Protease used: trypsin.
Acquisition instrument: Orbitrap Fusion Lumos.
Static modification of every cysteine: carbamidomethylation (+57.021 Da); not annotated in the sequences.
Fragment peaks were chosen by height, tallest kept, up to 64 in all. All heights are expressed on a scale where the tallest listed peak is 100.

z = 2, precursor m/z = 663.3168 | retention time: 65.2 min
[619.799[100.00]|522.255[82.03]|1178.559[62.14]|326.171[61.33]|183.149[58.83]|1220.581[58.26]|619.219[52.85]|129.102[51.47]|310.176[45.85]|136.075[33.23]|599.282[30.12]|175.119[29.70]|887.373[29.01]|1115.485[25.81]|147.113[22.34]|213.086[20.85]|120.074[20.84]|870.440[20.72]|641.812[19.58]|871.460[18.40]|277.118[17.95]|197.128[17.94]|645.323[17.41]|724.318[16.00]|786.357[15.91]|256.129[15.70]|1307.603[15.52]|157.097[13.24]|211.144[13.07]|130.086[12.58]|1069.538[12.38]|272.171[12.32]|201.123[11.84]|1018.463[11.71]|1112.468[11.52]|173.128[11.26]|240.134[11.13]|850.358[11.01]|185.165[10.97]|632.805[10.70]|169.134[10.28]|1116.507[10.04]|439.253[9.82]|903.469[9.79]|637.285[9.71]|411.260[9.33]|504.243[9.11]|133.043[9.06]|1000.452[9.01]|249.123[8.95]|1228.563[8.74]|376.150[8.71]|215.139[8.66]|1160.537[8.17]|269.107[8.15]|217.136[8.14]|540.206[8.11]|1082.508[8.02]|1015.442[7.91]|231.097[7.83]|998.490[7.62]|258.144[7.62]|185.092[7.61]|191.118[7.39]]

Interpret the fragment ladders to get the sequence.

Converting the precursor at m/z 663.3168 (2+) to neutral mass gives 1324.619 Da.

For the y series, read from the C-terminus and start from water plus a proton (19.018):
y1 147.113: +128.095 = K
y2 310.176: +163.063 = Y
y4 522.255: +212.079 = possibly D + P
y5 637.285: +115.030 = D
y6 724.318: +87.033 = S
y7 887.373: +163.055 = Y
y8 1000.452: +113.079 = L/I
y9 1115.485: +115.033 = D
y10 1228.563: +113.078 = L/I
End of the y ladder to MH+: 97.06 = P

The b ladder begins at 1.007 (a proton) and is read from the N-terminus:
b2 211.144: +210.137 = possibly L/I + P
b3 326.171: +115.027 = D
b4 439.253: +113.082 = L/I

That gives PLDLYSD<gap 212.079>YK; these steps do not settle the rest. Each L may be isoleucine.

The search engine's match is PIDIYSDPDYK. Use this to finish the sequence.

212.079 = PD (calculated 212.080)
The whole peptide comes to 1324.619 Da, against 1324.619 measured.

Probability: 99%
Peak identities: {"129.102": "y1-H2O", "130.086": "y1-NH3", "136.075": "Y immonium", "147.113": "y1", "183.149": "a2", "211.144": "b2", "310.176": "y2", "326.171": "b3", "376.150": "internal-PDY", "411.260": "a4", "439.253": "b4", "504.243": "y4-H2O", "522.255": "y4", "637.285": "y5", "724.318": "y6", "786.357": "b7-H2O", "887.373": "y7", "1000.452": "y8", "1115.485": "y9", "1228.563": "y10"}